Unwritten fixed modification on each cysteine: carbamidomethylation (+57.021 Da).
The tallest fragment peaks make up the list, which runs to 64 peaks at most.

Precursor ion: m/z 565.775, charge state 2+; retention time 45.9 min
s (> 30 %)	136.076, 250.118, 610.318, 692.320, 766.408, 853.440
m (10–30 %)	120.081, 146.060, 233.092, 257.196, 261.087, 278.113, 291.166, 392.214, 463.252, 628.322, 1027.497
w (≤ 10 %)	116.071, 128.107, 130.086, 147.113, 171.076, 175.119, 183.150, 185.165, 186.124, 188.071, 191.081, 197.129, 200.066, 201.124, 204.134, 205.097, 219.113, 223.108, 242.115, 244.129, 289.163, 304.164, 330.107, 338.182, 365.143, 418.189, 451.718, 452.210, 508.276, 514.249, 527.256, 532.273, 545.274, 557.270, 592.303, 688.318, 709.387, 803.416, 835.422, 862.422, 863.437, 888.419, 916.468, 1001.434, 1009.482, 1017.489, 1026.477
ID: NYSGVFATSGK
Posterior probability: 99%
PTMs: none
Monoisotopic mass: 1129.5404 Da
Precursor neutral mass: 1129.535 Da
Ion assignments: 120.081: immonium F | 130.086: y1-NH3 | 136.076: immonium Y | 147.113: y1 | 186.124: y2-H2O | 204.134: y2 | 219.113: int FA | 244.129: int SGV | 250.118: a2 | 261.087: b2-NH3 | 278.113: b2 | 291.166: y3 | 304.164: int GVF | 365.143: b3 | 392.214: y4 | 463.252: y5 | 592.303: y6-H2O | 610.318: y6 | 709.387: y7 | 766.408: y8 | 835.422: y9-H2O | 853.440: y9

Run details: The sample was sourced from Drosophila melanogaster. Cleavage enzyme: trypsin. Recorded on Q Exactive.